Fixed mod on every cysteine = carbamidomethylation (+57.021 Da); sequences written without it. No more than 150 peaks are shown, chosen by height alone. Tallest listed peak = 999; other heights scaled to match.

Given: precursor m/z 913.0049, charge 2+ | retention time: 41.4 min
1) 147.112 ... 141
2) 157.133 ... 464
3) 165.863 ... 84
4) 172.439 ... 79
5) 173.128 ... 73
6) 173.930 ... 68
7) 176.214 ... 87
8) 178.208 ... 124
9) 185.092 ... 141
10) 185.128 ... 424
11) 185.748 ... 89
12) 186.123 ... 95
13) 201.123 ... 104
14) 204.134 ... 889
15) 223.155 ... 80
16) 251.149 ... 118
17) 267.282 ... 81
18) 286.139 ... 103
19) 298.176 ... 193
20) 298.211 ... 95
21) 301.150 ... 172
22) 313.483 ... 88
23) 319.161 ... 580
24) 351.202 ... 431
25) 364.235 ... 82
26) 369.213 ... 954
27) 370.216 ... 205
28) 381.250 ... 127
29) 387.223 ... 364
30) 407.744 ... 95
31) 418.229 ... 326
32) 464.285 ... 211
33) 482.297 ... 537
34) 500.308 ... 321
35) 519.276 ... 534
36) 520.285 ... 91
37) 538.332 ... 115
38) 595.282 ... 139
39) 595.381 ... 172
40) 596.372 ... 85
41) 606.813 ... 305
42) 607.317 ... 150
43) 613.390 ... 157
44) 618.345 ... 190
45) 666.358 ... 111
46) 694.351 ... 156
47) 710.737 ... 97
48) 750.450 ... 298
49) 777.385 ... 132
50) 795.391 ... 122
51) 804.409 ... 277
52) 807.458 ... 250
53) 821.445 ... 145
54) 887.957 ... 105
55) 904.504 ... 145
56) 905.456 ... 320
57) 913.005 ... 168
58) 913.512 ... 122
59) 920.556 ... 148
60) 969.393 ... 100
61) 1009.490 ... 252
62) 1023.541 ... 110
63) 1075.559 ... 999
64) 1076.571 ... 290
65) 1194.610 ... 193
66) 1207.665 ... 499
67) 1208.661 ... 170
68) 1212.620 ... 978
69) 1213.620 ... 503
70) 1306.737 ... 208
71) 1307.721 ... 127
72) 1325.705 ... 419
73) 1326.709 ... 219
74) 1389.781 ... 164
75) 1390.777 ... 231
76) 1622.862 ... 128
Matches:
1. AITTILHGLTGEVTVN[Deamidated]GK (99%)
Monoisotopic mass: 1823.9993 Da
Precursor error: -2.2 ppm
Matched intensity: 76%
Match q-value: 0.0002
Annotated peaks: y1 at 147.112 | a2 at 157.133 | internal VT-28 at 173.128 | b2 at 185.128 | y2-18 at 186.123 | internal VT at 201.123 | y2 at 204.134 | internal LH-28 at 223.155 | internal LH at 251.149 | internal GEV at 286.139 | y3-18 at 301.150 | y3 at 319.161 | internal ILH at 364.235 | b4-18 at 369.213 | b4-18+i at 370.216 | b4 at 387.223 | y4 at 418.229 | b5-18 at 482.297 | b5 at 500.308 | y5 at 519.276 | b6-18 at 595.381 | y12(2+) at 606.813 | y12(2+)+i at 607.317 | b6 at 613.390 | y6 at 618.345 | b7 at 750.450 | y8 at 804.409 | y9 at 905.456 | precursor(2+) at 913.005 | precursor(2+)+i at 913.512 | b9 at 920.556 | y11 at 1075.559 | y11+i at 1076.571 | y12-18 at 1194.610 | b12 at 1207.665 | b12+i at 1208.661 | y12 at 1212.620 | y12+i at 1213.620 | b13 at 1306.737 | y13 at 1325.705 | y13+i at 1326.709 | b14-18 at 1389.781 | b14-18+i at 1390.777 | y16-18 at 1622.862

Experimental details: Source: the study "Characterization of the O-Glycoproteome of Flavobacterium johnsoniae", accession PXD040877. Biological source: Flavobacterium johnsoniae UW101. Sample details: strain: UW101; extract: SDS-PAGE gel bands, trypsin digest. Digestion was done with trypsin. Data were collected on Orbitrap Fusion Lumos.